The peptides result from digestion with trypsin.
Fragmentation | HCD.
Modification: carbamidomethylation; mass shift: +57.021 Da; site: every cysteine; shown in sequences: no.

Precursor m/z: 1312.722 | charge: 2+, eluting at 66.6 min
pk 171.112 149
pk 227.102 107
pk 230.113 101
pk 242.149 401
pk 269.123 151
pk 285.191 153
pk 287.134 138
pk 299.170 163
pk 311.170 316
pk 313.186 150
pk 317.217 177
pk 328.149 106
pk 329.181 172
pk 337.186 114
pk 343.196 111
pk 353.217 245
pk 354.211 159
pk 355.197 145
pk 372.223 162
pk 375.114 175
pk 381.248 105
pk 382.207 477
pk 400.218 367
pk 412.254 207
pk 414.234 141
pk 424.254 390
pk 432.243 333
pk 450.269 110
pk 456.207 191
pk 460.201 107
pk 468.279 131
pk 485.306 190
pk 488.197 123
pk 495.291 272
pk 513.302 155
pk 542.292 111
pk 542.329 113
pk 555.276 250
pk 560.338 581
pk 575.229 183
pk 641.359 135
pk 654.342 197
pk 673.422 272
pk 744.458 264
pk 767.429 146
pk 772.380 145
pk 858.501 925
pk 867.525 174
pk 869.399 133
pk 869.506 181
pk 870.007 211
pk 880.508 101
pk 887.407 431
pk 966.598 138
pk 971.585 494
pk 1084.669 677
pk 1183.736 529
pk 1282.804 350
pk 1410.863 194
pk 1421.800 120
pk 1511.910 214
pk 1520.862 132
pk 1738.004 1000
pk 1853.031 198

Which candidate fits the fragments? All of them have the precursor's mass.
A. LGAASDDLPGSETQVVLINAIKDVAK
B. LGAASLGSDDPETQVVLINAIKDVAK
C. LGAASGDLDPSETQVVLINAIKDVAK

B
The counts of b and y ions that match are 16 for A, 22 for B and 16 for C.

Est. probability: 99%
Annotated peaks: y16+ 1738.004, y8+ 858.501, y10+ 1084.669, y5+ 560.338, y11+ 1183.736, y9+ 971.585, b5-H2O+ 382.207, b10+ 887.407, b3+ 242.149, b5+ 400.218, y12+ 1282.804, y4+ 432.243, internal TQV-H2O 311.170, b6-H2O+ 495.291, y6+ 673.422, y7+ 744.458, internal PETQV 555.276, y14+ 1511.910, y16++ 13C 870.007, internal LINA 412.254, y17+ 1853.031, internal PETQVV 654.342, y13+ 1410.863, internal PETQ 456.207, a6+ 485.306, y16++ 869.506, y3+ 317.217, internal GSDD 375.114, internal TQV 329.181, internal INA 299.170, a5+ 372.223, b6+ 513.302, a4+ 285.191, b4+ 313.186, b2+ 171.112, b9+ 772.380, y4-H2O+ 414.234, internal GAAS 287.134, b10-H2O+ 869.399, y5-H2O+ 542.329, internal KDV 343.196, internal PE 227.102, internal PET 328.149, internal TQ 230.113